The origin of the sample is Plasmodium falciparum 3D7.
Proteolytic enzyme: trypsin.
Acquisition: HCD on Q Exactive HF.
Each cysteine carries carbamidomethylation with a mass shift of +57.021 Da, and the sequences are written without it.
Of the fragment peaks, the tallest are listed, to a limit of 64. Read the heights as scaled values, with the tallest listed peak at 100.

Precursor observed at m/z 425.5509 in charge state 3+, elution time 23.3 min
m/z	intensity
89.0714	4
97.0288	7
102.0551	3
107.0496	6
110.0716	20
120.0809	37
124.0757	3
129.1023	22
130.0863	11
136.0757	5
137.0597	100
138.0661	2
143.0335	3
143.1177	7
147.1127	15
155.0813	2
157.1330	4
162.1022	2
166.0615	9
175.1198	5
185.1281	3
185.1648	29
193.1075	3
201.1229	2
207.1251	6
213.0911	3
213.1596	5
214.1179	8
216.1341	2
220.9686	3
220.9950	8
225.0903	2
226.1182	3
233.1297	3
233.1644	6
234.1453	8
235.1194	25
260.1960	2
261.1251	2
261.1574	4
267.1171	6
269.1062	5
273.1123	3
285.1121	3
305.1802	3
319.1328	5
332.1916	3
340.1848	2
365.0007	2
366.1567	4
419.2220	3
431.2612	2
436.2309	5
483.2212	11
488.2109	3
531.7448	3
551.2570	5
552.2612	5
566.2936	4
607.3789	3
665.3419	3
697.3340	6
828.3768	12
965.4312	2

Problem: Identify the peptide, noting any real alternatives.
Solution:
#1 VLPHMMFNASK	0.99

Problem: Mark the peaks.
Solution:
mz,ion
147.1127,y1+
234.1453,y2+
305.1802,y3+
419.2220,y4+
566.2936,y5+
697.3340,y6+
828.3768,y7+
965.4312,y8+
483.2212,y8++
531.7448,y9++
213.1596,b2+
129.1023,y1-H2O+
130.0863,y1-NH3+
216.1341,y2-H2O+
185.1648,a2+
366.1567,PHM internal
110.0716,immonium H
120.0809,immonium F

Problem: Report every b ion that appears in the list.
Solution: b2.

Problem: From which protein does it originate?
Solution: Eukaryotic translation initiation factor 3 subunit K (PF3D7_0310600.1, Q9NFE6), residues 15 to 25.

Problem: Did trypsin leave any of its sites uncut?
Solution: No.

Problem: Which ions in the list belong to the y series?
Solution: y1, y2, y3, y4, y5, y6, y7, y8 and y9.